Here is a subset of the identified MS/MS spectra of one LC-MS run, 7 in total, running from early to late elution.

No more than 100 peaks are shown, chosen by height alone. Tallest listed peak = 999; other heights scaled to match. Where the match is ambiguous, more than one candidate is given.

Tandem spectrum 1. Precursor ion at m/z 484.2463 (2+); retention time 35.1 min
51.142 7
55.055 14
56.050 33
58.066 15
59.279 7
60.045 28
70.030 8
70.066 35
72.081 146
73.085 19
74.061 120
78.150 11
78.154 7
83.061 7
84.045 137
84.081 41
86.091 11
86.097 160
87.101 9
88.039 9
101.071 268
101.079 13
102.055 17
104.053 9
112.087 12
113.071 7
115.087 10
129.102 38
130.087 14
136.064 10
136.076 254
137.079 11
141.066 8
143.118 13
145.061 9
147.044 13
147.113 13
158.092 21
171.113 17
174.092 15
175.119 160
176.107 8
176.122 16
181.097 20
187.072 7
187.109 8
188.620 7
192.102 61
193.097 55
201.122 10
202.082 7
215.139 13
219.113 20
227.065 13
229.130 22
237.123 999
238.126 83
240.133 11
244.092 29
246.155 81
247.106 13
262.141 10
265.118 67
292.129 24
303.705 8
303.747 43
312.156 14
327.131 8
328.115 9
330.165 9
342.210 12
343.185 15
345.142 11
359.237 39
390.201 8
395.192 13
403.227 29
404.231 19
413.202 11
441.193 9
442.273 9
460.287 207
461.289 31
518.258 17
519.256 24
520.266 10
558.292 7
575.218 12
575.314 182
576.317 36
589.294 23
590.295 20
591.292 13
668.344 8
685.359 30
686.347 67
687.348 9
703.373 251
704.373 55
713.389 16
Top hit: TYQDTLAR
Estimated probability: 99%
Peak annotations: y1 = 175.119, y2 = 246.155, y3 = 359.237, y4 = 460.287, y5 = 575.314, y6 = 703.373, b2 = 265.118, y1-NH3 = 158.092, y2-NH3 = 229.130, y3-NH3 = 342.210, y4-H2O = 442.273, y5-NH3 = 558.292, y6-H2O = 685.359, y6-NH3 = 686.347, y6-H2O²⁺ = 343.185, b2-H2O = 247.106, a1 = 74.061, a2 = 237.123, internal TL = 215.139, internal QD = 244.092, internal YQ = 292.129, internal DTL-H2O = 312.156, internal QDT-H2O = 327.131, internal DTL = 330.165, internal QDT = 345.142, Imm-Q-NH3 = 84.045, Imm-L/I = 86.097, Imm-D = 88.039, Imm-Q = 101.071, Imm-R-NH3 = 112.087, Imm-Y = 136.076, Imm-L/I 13C = 87.101, Imm-Y 13C = 137.079, y1 13C = 176.122, a2 13C = 238.126, y4 13C = 461.289, y5 13C = 576.317, y6-NH3 13C = 687.348, y6 13C = 704.373

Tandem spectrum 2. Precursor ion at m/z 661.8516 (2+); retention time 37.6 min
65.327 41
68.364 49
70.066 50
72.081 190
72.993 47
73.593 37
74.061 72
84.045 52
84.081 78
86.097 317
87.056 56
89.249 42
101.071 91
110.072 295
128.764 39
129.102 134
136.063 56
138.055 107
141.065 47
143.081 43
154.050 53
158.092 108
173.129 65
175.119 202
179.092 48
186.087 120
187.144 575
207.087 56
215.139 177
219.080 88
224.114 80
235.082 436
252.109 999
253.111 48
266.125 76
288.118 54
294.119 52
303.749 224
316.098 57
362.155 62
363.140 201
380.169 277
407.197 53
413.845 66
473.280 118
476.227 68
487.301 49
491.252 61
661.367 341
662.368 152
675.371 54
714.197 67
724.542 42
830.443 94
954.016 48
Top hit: NHQLSNAAAQIR
Estimated probability: 90%
Peak annotations: y1 = 175.119, y4 = 487.301, y8 = 830.443, b2 = 252.109, b3 = 380.169, y1-NH3 = 158.092, b2-NH3 = 235.082, b3-H2O = 362.155, b3-NH3 = 363.140, b4-NH3 = 476.227, a1 = 87.056, a2 = 224.114, internal AA = 143.081, internal NA = 186.087, internal HQ = 266.125, Imm-Q-NH3 = 84.045, Imm-L/I = 86.097, Imm-Q = 101.071, Imm-H = 110.072, b2 13C = 253.111

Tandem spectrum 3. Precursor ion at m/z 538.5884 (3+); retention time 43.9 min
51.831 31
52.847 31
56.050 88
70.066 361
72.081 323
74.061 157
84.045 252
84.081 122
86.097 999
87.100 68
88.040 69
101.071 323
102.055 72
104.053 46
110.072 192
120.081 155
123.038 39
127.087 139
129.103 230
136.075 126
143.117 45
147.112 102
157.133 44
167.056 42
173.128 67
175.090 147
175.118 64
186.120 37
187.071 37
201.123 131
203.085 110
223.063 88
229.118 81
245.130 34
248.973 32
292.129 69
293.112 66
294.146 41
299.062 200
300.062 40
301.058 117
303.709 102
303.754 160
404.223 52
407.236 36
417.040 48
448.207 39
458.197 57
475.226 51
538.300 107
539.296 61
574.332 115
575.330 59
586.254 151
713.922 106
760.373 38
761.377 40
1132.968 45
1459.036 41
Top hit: REDGQLDTYELM[Oxidation]K
Estimated probability: 90%
Peak annotations: y1 = 147.112, y1²⁺ = 74.061, y2 = 294.146, y3 = 407.236, b4 = 458.197, b5 = 586.254, y1-H2O = 129.103, Imm-E-H2O = 84.045, Imm-K-NH3 = 84.081, Imm-L/I = 86.097, Imm-D = 88.040, Imm-Q = 101.071, Imm-E = 102.055, Imm-M = 104.053, Imm-Y = 136.075, Imm-L/I 13C = 87.100

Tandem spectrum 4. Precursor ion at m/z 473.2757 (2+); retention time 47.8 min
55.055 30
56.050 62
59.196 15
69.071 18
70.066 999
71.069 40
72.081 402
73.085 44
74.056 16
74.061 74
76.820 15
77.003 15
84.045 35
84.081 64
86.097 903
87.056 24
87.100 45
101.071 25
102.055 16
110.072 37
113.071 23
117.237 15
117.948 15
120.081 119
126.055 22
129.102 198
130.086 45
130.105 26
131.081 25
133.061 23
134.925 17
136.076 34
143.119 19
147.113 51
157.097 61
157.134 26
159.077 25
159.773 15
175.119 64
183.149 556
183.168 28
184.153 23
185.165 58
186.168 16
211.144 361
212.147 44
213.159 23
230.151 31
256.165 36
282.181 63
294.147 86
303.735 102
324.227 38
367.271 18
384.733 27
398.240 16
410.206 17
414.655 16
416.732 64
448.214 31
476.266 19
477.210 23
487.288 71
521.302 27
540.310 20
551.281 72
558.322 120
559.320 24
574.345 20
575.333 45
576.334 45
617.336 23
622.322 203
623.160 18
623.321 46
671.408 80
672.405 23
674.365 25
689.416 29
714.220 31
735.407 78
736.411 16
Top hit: LPLAGSLM[Oxidation]K
Estimated probability: 99%
Peak annotations: y1 = 147.113, y2 = 294.147, y5 = 551.281, y6 = 622.322, y7 = 735.407, y8²⁺ = 416.732, b2 = 211.144, b3 = 324.227, y1-H2O = 129.102, y1-NH3 = 130.086, y2-CH4SO = 230.151, y5-CH4SO = 487.288, y6-CH4SO = 558.322, y7-CH4SO = 671.408, y8-CH4SO²⁺ = 384.733, b6-H2O = 521.302, a2 = 183.149, internal PLA = 282.181, Imm-P = 70.066, Imm-K-NH3 = 84.081, Imm-L/I = 86.097, Imm-P 13C = 71.069, Imm-L/I 13C = 87.100, y1-H2O 13C = 130.105, a2 13C = 184.153, b2 13C = 212.147, y6-CH4SO 13C = 559.320, y6 13C = 623.321, y7-CH4SO 13C = 672.405, y7 13C = 736.411

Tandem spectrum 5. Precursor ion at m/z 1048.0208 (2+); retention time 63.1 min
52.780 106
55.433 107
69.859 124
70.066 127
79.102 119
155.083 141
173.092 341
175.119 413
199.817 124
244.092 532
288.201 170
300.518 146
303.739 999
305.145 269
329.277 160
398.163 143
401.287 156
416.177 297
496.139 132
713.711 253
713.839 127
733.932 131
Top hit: ATDQYSDTILGNTEANLLR
Estimated probability: 90%
Peak annotations: y1 = 175.119, y2 = 288.201, y3 = 401.287, b2 = 173.092, b4 = 416.177, b2-H2O = 155.083, b4-H2O = 398.163

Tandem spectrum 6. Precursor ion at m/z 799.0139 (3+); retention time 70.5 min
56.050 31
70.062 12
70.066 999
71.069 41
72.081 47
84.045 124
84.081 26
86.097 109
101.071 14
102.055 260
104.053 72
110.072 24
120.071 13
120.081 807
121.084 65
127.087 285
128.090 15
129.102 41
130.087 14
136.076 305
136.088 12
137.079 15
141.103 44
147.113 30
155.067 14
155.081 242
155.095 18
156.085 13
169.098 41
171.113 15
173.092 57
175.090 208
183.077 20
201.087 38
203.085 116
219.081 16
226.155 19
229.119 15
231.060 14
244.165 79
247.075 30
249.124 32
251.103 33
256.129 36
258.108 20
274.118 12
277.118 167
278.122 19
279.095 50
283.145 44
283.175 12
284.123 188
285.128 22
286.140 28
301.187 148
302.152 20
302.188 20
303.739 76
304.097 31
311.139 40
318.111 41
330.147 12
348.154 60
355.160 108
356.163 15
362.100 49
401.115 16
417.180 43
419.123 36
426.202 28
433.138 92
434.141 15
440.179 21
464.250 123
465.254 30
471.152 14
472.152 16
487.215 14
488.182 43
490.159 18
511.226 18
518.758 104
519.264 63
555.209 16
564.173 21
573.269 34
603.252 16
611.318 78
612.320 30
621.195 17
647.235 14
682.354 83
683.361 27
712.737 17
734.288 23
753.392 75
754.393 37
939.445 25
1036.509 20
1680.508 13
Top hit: AMDDMGLDYFEAPGEAAFYGPK
Estimated probability: 99%
Peak annotations: y1 = 147.113, y2 = 244.165, y3 = 301.187, y4 = 464.250, y5 = 611.318, y6 = 682.354, y7 = 753.392, y10 = 1036.509, y10²⁺ = 518.758, b2 = 203.085, b3 = 318.111, b4 = 433.138, b5 = 564.173, b6 = 621.195, b7 = 734.288, y1-H2O = 129.102, y1-NH3 = 130.087, y2-H2O = 226.155, y3-H2O = 283.175, a2 = 175.090, internal PG-CO = 127.087, internal AP-CO = 141.103, internal PG = 155.081, internal AP = 169.098, internal GL = 171.113, internal EA-CO = 173.092, internal EA-H2O = 183.077, internal EA = 201.087, internal MD-CO = 219.081, internal LD = 229.119, internal DD = 231.060, internal MD = 247.075, internal FE-CO = 249.124, internal DY-CO = 251.103, internal GEA = 258.108, internal FE = 277.118, internal DY = 279.095, internal YF-CO = 283.145, internal PGE = 284.123, internal GLD = 286.140, internal MGL = 302.152, internal DMG = 304.097, internal YF = 311.139, internal FEA-H2O = 330.147, internal FEA = 348.154, internal EAPG = 355.160, internal MDD = 362.100, internal DMGL = 417.180, internal DDMG = 419.123, internal YFE = 440.179, internal DYFE = 555.209, internal PGEAAF = 573.269, Imm-P = 70.066, Imm-E-H2O = 84.045, Imm-K-NH3 = 84.081, Imm-L/I = 86.097, Imm-E = 102.055, Imm-M = 104.053, Imm-F = 120.081, Imm-Y = 136.076, Imm-P 13C = 71.069, Imm-F 13C = 121.084, internal PG-CO 13C = 128.090, Imm-Y 13C = 137.079, internal PG 13C = 156.085, internal FE 13C = 278.122, internal PGE 13C = 285.128, y3 13C = 302.188, internal EAPG 13C = 356.163, b4 13C = 434.141, y4 13C = 465.254, y10²⁺ 13C = 519.264, y5 13C = 612.320, y6 13C = 683.361, y7 13C = 754.393

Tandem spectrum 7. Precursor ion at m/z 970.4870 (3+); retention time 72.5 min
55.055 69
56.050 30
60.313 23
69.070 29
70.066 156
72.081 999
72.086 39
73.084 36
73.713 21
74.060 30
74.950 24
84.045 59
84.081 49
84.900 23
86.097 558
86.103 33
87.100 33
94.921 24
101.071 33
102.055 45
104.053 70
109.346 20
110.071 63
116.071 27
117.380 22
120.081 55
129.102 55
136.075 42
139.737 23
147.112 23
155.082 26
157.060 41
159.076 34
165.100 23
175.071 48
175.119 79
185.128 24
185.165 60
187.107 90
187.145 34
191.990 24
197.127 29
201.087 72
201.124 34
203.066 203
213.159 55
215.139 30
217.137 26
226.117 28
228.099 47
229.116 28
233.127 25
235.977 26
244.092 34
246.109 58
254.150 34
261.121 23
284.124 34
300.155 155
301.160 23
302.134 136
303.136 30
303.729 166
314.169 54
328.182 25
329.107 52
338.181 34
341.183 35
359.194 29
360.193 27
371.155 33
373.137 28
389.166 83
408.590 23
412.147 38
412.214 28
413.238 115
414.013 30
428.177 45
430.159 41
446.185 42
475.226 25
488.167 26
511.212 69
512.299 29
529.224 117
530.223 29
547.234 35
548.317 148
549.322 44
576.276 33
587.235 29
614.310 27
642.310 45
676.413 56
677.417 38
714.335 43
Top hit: SDVSGTIAEVLVDNEEVVDFDKPLYR
Estimated probability: 90%
Peak annotations: y1 = 175.119, y2 = 338.181, y4 = 548.317, y5 = 676.413, b2 = 203.066, b3 = 302.134, b4 = 389.166, b5 = 446.185, b6 = 547.234, b3-H2O = 284.124, b4-H2O = 371.155, b5-H2O = 428.177, b6-H2O = 529.224, b7-H2O = 642.310, a2 = 175.071, internal GT = 159.076, internal IA = 185.128, internal VL-CO = 185.165, internal VS = 187.107, internal TI-CO = 187.145, internal TI-H2O = 197.127, internal AE = 201.087, internal EV-CO = 201.124, internal VL = 213.159, internal TI = 215.139, internal SGT-H2O = 228.099, internal EV = 229.116, internal NE = 244.092, internal SGT = 246.109, internal AEV = 300.155, internal IAE = 314.169, internal DKP = 341.183, internal SGTI = 359.194, internal NEE = 373.137, internal IAEV = 413.238, Imm-P = 70.066, Imm-V = 72.081, Imm-T = 74.060, Imm-E-H2O = 84.045, Imm-K-NH3 = 84.081, Imm-L/I = 86.097, Imm-E = 102.055, Imm-F = 120.081, Imm-Y = 136.075, Imm-V 13C = 73.084, Imm-L/I 13C = 87.100, internal AEV 13C = 301.160, b3 13C = 303.136, b6-H2O 13C = 530.223, y4 13C = 549.322, y5 13C = 677.417

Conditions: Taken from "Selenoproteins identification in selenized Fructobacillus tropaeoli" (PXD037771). Material from Fructobacillus tropaeoli was analysed. Conditions of this sample: strain: CRL 2034; material: cell-free extract; medium: MRSf; time: 24 h growth; extract: size-exclusion chromatography selenium peak fraction, trypsin digest. Digest: trypsin. Fragmentation by HCD; spectra measured on Q Exactive HF.